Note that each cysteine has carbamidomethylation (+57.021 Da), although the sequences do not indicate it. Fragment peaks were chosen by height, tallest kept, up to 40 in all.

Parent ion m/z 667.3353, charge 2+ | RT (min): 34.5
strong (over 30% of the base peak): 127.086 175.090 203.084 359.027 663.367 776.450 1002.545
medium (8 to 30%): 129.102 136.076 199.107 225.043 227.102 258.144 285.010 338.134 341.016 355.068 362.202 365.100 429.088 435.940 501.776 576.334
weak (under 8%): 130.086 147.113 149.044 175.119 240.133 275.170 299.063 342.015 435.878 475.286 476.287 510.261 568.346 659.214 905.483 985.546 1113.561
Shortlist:
1. AMEPELSTLSQK - almost certain, 99%
Calculated mass: 1332.6595 Da
Measured neutral mass: 1332.656 Da
Stretches of unproven order: A1-M2, P4-E5
Ion assignments:
y1-H2O	129.102
y1-NH3	130.086
y1	147.113
a2	175.090
internal EP-CO	199.107
b2	203.084
internal EP	227.102
y2-NH3	258.144
y2	275.170
y3	362.202
y4	475.286
y9^2	501.776
y5	576.334
y6	663.367
y7	776.450
y9	1002.545

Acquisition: The sample was sourced from Homo sapiens. Proteins were digested with trypsin. Method used for fragmentation: HCD.